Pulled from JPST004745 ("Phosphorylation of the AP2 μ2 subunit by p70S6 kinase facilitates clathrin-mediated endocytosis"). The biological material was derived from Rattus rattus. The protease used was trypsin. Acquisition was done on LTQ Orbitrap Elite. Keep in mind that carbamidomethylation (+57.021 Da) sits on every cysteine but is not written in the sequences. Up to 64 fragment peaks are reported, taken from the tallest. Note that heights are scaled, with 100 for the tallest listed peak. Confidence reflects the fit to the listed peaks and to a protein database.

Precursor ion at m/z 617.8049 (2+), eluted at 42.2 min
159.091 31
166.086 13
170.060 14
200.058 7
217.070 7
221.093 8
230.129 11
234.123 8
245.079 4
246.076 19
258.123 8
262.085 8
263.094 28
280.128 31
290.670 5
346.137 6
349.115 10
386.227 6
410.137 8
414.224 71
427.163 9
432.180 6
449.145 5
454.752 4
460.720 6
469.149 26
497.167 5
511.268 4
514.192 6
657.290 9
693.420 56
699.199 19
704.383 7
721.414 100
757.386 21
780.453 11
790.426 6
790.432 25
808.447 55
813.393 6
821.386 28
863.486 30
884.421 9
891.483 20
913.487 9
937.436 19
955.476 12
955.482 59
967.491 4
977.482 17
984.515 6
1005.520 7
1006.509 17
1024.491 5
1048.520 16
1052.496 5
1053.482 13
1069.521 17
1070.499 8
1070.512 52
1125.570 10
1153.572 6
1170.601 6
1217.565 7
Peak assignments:
166.086 → y1
280.128 → y2
427.163 → y3
514.192 → y4
821.386 → y7
977.482 → y8
1048.520 → y9
258.123 → b2
414.224 → b3
511.268 → b4
721.414 → b6
808.447 → b7
955.482 → b8
1069.521 → b9
410.137 → y3-NH3
497.167 → y4-NH3
757.386 → y7-CH4SO
913.487 → y8-CH4SO
704.383 → b6-NH3
790.432 → b7-H2O
891.483 → b8-CH4SO
1005.520 → b9-CH4SO
1052.496 → b9-NH3
230.129 → a2
386.227 → a3
693.420 → a6
780.453 → a7
262.085 → int(M(ox)N)
349.115 → int(SM(ox)N)
159.091 → immonium W
Peptide call: WARPPISM(ox)NF (confidence 0.99)
Mods: oxidation on M8
Share of listed intensity explained: 63%
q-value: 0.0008
Protein match: AP-2 complex subunit mu (Ap2m1, P84092)
Position in protein: 381-390
Observed mass: 1233.595 Da
Specificity: one end was not made by the enzyme
Residues whose order the peaks leave open: P5-I6